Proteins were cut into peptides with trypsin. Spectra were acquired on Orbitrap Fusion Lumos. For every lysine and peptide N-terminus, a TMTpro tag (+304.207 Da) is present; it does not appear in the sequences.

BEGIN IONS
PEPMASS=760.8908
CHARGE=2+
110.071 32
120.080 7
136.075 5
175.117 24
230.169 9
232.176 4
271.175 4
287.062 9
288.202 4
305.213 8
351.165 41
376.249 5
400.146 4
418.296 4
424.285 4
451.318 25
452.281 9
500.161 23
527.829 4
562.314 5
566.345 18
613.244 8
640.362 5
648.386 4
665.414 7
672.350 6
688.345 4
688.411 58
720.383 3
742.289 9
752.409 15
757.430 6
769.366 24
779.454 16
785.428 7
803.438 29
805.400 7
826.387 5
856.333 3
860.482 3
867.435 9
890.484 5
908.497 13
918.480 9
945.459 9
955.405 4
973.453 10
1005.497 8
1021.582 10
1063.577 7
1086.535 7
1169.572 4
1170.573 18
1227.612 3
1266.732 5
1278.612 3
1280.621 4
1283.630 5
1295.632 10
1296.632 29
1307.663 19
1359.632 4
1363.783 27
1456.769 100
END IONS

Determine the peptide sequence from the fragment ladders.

A neutral mass of 1519.767 Da follows from the precursor at m/z 760.8908 with charge 2+.

With water plus a proton (19.018) as the starting point, the y ladder from the C-terminus reads:
y1 175.117: +156.099 = R
y2 288.202: +113.085 = L/I
y(n) 752.409: +464.207 = a gap (residues unknown)
y(n) 867.435: +115.026 = possibly D
The gap from the last y ion to the whole peptide (MH+) is 653.34, which corresponds to possibly W + Y, after taking off the terminal +304.21 (order not shown)

b ladder as read from the N-terminus, with a proton (1.007) as the base:
b1 452.281: +451.274 = F with the terminal +304.21
b(n) 769.366: +317.085 = a gap (residues unknown)
b(n) 826.387: +57.021 = G
b(n) 973.453: +147.066 = F
b(n) 1086.535: +113.082 = L/I
What remains between the final b ion and the whole peptide (MH+, less water)? 416.23 = a gap (residues unknown)

Joining the ladders at b 452.281 and y 867.435: 202.07 = possibly A + M, or C + V, or D + S (order not shown)
Joining the ladders at b 1086.535 and y 288.202: 147.04 = M(+15.99)

That gives F<202.07><115.026>GFLM[Oxidation]LR; these steps do not settle the rest. L is written for L/I.

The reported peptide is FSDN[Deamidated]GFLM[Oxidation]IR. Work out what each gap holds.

Gap 202.07 -> SD (202.059)
Gap 115.026 -> N[Deamidated] (115.027)
The peptide's calculated mass is 1519.767 Da.

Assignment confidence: secure, 99%
Peak assignments:
120.080: imm F
175.117: y1
271.175: y2-NH3
288.202: y2
305.213: intact tag
424.285: a1
452.281: b1
688.411: y6-CH4SO
752.409: y6
769.366: b4
803.438: y7-CH4SO
826.387: b5
867.435: y7
945.459: a6
973.453: b6
1005.497: y9-CH4SO
1086.535: b7
1169.572: b8-CH4SO